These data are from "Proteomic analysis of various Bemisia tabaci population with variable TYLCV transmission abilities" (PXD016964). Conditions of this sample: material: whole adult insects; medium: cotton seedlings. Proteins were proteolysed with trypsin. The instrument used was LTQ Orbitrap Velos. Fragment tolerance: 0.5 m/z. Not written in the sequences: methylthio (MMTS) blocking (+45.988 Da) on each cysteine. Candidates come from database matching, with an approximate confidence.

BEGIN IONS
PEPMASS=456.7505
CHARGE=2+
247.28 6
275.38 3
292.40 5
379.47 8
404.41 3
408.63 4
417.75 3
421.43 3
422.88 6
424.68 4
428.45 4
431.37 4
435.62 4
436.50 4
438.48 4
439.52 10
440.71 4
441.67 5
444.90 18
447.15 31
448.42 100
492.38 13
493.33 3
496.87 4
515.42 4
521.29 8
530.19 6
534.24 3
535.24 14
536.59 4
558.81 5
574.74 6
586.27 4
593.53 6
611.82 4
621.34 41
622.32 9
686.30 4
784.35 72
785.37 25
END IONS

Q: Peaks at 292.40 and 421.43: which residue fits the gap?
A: Taking the difference yields 129.03, in agreement with glutamate (E), residue mass 129.04.

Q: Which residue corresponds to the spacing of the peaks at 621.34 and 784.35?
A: The residue mass of tyrosine (Y) is 163.06, which matches the gap of 163.01.

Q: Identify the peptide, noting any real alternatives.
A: KYEIFGR
Est. probability: 98%
Not ruled out: none in contention

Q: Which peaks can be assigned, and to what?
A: b2 = 292.40, y3 = 379.47, b3-NH3 = 404.41, b3 = 421.43, y4 = 492.38, y4 iso1 = 493.33, b4 = 534.24, y5 = 621.34, y5 iso1 = 622.32, y6 = 784.35, y6 iso1 = 785.37

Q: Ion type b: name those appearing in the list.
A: b2, b3 and b4.